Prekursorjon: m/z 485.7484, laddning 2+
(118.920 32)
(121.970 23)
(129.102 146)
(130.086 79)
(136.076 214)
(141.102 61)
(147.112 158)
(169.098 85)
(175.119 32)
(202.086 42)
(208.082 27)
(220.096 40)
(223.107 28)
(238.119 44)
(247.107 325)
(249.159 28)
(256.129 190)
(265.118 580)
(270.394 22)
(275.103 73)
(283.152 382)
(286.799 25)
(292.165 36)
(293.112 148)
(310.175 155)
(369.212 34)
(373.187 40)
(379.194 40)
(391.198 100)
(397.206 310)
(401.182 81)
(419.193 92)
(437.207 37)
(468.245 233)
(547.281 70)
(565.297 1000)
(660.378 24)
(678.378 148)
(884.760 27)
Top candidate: EYLPASYK
Certainty: 0.99
PTMs: none | Formula: C46H67N9O14 | Monoisotopic mass: 969.4807 Da | Precursor mass error: +1.5 ppm | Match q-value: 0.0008
Interpreted peaks:
  565.297 y5
  265.118 a2
  283.152 y5++
  397.206 y3
  468.245 y4
  136.076 immonium Y
  256.129 int(PAS)
  147.112 y1
  310.175 y2
  678.378 y6
  293.112 b2
  129.102 y1-H2O
  419.193 int(PASY)
  169.098 int(PA)
  130.086 y1-NH3
  275.103 b2-H2O
  547.281 y5-H2O
  141.102 int(PA-CO)
  238.119 int(PAS-H2O)
  379.194 y3-H2O
  292.165 y2-H2O
  369.212 int(LPAS)

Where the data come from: enzyme=trypsin. Peptides were fragmented with HCD and the spectra were recorded on Q Exactive.